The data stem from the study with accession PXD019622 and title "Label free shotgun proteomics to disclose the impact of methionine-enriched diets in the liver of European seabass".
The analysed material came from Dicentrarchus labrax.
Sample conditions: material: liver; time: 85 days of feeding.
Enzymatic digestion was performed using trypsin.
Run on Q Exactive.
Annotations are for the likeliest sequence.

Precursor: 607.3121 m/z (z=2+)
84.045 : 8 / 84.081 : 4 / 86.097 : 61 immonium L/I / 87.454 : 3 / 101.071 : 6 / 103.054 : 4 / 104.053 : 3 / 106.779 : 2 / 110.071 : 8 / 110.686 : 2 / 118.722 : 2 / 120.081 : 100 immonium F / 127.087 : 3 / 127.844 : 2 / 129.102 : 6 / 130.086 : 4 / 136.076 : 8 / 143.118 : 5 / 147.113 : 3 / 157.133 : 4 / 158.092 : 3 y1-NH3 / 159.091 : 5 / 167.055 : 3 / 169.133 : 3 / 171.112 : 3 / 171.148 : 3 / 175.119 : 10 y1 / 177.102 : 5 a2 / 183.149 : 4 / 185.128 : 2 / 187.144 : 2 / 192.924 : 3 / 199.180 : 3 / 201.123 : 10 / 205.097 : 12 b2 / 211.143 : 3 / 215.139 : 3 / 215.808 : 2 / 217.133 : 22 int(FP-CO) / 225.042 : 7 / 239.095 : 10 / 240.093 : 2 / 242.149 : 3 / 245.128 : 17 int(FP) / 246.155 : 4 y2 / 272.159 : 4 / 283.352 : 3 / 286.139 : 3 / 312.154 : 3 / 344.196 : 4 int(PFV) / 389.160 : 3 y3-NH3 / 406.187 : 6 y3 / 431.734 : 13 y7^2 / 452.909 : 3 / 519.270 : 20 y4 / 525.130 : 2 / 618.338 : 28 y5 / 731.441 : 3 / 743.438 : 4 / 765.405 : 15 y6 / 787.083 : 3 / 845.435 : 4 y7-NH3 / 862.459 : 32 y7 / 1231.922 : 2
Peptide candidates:
* FGFPFVIC(cam)AR | 0.99
Chemical formula: C59H84N14O12S; Calculated monoisotopic mass: 1212.6114 Da; Precursor mass error: -1.4 ppm; Cleavages seen: 8 of 9; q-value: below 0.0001; Source protein: 2-oxo-4-hydroxy-4-carboxy-5-ureidoimidazoline decarboxylase (PRHOXNB, E6ZIS3); Protein positions: 115-124; Order not fixed by the main ion series: F1-G2